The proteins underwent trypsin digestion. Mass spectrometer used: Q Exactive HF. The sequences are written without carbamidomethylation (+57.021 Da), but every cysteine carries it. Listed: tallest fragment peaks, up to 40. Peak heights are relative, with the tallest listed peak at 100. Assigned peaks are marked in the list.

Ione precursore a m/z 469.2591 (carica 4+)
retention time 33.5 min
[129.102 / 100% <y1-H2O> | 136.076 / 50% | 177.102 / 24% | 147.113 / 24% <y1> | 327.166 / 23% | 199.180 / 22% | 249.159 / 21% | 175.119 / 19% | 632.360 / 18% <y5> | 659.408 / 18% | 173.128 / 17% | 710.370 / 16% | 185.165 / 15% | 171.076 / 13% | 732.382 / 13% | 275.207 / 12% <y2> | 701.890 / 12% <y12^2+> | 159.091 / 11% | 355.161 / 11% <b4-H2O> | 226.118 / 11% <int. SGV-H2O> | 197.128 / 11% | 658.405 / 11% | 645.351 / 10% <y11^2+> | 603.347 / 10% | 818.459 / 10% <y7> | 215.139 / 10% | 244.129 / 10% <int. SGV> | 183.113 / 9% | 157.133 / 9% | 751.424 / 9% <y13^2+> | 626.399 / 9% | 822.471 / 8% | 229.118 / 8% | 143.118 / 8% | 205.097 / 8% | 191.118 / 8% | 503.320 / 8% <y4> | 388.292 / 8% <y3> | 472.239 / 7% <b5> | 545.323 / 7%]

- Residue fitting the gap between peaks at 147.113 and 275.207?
  Gap: 128.094 | Match: lysine (K) | Residue mass: 128.095

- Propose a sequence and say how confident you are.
  #1 ESGVVLDKDLSVEDLKK	secure, 99%